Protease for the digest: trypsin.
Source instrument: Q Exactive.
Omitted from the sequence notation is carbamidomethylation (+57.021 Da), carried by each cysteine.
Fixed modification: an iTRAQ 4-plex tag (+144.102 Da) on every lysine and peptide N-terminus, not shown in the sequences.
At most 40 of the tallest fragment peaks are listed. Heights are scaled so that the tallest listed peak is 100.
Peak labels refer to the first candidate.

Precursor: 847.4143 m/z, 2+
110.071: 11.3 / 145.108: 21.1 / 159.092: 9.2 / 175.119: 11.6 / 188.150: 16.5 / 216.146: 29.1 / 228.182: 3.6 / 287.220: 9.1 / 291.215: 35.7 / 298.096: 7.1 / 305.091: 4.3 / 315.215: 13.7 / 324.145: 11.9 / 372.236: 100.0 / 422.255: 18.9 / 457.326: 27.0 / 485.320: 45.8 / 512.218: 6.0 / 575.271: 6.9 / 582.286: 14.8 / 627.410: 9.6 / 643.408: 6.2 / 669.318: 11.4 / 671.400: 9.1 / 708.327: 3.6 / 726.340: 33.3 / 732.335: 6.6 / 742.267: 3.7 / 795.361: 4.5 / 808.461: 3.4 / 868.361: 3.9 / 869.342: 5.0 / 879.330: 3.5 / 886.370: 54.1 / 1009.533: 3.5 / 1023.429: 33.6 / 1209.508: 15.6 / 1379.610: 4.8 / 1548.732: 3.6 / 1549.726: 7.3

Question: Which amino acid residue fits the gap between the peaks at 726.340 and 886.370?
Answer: Difference 160.030, in line with cysteine (C) with carbamidomethylation (residue mass 160.031).

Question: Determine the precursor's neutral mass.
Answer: The m/z less the proton mass (1.00728), all multiplied by 2, is 1692.814 Da.

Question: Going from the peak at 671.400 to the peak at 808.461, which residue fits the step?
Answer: The distance between the peaks is 137.061, which fits the residue mass of histidine (H), 137.059.

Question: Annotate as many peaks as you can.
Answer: 372.24 b3, 886.37 y6, 485.32 b4, 291.22 y1, 1023.43 y7, 726.34 y5, 216.15 b1, 457.33 a4, 145.11 whole tag, 422.26 y2, 188.15 a1, 1209.51 y8, 582.29 y3, 315.22 b2, 324.15 internal-WH, 669.32 y4, 110.07 immonium H, 159.09 immonium W, 287.22 a2, 671.40 b5, 298.10 internal-HC, 643.41 a5, 512.22 y7 2+, 869.34 y6-NH3, 1379.61 y10, 305.09 internal-CGS, 868.36 y6-H2O, 708.33 y5-H2O, 808.46 b6

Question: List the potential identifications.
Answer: AVGIWHCGSCMK - very high